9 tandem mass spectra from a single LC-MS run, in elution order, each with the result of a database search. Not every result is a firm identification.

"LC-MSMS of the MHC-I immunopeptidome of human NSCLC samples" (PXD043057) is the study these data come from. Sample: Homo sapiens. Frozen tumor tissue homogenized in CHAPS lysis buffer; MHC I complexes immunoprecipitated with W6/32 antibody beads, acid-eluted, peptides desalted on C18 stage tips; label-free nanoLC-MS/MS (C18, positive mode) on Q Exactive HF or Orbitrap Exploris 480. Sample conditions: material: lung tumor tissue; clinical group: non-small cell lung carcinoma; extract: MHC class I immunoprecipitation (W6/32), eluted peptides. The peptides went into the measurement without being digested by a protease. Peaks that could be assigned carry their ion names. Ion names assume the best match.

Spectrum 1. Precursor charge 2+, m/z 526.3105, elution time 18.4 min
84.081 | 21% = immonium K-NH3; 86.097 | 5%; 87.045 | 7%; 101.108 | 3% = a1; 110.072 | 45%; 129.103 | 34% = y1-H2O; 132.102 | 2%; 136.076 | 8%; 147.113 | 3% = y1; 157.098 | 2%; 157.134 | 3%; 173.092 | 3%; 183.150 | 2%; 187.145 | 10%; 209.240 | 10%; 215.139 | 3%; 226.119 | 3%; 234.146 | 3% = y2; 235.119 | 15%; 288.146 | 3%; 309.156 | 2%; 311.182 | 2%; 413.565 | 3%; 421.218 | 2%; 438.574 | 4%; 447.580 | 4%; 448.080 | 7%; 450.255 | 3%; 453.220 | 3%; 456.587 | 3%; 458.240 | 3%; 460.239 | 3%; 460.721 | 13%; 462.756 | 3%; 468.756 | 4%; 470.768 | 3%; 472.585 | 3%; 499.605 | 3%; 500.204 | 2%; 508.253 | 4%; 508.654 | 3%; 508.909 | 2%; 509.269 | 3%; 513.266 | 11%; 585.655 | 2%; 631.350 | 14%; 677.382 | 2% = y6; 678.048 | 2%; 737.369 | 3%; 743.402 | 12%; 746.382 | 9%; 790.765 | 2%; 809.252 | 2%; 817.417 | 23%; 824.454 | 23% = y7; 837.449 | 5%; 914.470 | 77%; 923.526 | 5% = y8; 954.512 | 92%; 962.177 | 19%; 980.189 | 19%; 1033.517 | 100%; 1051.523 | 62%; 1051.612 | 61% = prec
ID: KVFKTDVSK
Certainty: 0.90
Not ruled out: none
Chemical formula: C48H82N12O14 | Matched intensity: 19% | Taxon: Homo sapiens | Order not shown by the fragments: K4-V7

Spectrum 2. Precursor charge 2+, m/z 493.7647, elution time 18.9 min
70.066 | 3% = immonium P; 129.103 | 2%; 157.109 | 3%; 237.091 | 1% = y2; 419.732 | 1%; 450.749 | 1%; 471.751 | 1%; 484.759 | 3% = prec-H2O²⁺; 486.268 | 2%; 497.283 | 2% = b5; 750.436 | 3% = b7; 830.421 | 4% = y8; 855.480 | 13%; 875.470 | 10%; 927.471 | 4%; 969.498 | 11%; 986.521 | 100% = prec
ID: RPTAAPRSM
Certainty: 0.90
Not ruled out: none
Chemical formula: C40H71N15O12S | Matched intensity: 71% | Taxon: Homo sapiens | Order not shown by the fragments: P2-A5, P6-R7, S8-M9

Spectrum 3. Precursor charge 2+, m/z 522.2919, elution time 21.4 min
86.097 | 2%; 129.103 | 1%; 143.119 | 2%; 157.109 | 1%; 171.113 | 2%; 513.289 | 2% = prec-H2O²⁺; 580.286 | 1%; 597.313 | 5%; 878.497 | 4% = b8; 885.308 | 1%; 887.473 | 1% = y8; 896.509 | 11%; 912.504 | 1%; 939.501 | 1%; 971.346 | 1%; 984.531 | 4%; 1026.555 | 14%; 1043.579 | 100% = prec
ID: RPRKGGPEF
Certainty: 0.90
Not ruled out: none
Chemical formula: C46H74N16O12 | Matched intensity: 69% | Taxon: Homo sapiens | Order not shown by the fragments: P2-E8

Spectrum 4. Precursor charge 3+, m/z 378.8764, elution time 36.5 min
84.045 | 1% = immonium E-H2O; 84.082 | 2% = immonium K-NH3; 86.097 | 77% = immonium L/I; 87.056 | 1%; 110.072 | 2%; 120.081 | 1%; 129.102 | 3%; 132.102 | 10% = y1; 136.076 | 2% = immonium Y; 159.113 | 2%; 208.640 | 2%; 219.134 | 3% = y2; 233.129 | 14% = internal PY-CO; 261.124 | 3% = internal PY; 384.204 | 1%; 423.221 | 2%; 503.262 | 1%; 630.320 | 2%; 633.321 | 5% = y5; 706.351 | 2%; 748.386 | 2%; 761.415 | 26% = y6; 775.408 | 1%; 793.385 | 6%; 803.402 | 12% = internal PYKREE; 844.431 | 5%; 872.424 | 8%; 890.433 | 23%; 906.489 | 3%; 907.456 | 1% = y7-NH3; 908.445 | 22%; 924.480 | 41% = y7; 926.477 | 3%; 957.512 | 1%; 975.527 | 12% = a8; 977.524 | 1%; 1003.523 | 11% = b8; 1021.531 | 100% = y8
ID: IPYKREESL
Certainty: 0.99
Not ruled out: none
Chemical formula: C51H83N13O16 | Matched intensity: 77% | Taxon: Homo sapiens | Order not shown by the fragments: R5-E7

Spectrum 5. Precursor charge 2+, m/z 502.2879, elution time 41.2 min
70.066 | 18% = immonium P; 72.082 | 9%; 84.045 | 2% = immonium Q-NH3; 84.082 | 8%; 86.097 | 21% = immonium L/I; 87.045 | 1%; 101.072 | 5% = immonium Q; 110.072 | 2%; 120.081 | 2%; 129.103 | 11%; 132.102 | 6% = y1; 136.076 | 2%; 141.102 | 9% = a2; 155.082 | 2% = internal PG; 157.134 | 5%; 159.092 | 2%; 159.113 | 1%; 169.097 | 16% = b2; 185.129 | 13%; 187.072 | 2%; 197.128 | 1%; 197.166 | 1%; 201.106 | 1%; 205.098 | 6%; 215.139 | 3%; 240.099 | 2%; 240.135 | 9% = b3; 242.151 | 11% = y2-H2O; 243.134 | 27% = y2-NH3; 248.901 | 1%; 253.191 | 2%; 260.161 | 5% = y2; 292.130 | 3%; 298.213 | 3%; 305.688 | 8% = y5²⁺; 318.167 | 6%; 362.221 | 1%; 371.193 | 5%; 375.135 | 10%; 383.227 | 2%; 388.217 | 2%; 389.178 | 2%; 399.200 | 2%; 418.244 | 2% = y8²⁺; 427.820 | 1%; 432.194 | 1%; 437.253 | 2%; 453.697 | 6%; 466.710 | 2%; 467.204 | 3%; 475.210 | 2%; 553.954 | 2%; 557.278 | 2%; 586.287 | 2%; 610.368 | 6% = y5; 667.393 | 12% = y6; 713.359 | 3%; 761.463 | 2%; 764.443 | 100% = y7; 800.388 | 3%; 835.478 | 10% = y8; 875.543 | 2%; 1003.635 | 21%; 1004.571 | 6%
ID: APAPGPPRQL
Certainty: 0.99
Not ruled out: none
Chemical formula: C45H74N14O12 | Matched intensity: 61% | Taxon: Homo sapiens | Order not shown by the fragments: A1-P2, P6-R8

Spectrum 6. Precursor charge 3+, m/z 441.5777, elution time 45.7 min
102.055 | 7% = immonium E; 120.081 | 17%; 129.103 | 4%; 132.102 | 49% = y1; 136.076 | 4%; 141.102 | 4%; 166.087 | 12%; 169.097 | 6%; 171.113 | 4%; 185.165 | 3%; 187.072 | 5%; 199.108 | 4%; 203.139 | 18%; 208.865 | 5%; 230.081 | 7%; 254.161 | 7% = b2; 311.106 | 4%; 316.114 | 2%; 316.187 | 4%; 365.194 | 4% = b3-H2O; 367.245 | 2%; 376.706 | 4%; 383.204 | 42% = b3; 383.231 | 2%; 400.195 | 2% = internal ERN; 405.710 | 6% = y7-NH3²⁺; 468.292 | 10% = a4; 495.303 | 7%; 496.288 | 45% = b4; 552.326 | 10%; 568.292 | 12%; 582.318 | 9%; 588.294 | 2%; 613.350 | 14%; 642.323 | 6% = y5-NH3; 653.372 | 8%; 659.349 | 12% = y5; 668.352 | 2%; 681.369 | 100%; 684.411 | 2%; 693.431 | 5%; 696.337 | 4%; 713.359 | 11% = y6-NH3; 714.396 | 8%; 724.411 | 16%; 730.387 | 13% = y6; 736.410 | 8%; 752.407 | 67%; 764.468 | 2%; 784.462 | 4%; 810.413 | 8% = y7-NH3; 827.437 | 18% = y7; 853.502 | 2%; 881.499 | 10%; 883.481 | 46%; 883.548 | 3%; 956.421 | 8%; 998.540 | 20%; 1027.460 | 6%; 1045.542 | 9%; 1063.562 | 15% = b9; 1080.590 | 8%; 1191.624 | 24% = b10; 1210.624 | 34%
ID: RPELPAERNQL
Certainty: 0.99
Not ruled out: none
Chemical formula: C56H95N19O18 | Matched intensity: 34% | Taxon: Homo sapiens | Order not shown by the fragments: R1-P2, E7-N9

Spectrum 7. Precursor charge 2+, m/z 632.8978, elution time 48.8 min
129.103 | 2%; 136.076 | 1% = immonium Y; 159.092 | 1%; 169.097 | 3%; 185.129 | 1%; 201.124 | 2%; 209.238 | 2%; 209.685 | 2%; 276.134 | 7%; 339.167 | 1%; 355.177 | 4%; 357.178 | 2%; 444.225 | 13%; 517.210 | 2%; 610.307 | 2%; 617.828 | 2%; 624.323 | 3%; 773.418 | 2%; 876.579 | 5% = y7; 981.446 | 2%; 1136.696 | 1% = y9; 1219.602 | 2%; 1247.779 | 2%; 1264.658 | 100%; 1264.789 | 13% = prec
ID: KPYPLHRIKL
Certainty: 0.60
Not ruled out: none

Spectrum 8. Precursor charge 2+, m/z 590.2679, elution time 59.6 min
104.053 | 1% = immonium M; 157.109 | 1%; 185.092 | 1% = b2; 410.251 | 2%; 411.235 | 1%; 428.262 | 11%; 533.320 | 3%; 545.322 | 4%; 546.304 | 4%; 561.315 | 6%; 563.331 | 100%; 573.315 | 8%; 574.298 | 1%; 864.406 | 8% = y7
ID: SPMPQERGFM
Certainty: 0.60
Not ruled out: none

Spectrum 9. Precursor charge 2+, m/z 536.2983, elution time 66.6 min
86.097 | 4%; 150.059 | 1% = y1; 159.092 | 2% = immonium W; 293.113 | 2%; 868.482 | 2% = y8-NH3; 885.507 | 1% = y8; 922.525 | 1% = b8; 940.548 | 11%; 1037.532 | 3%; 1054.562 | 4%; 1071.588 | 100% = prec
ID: WPRVRGVAM
Certainty: 0.90
Not ruled out: none
Chemical formula: C48H78N16O10S | Matched intensity: 81% | Taxon: Homo sapiens | Order not shown by the fragments: P2-A8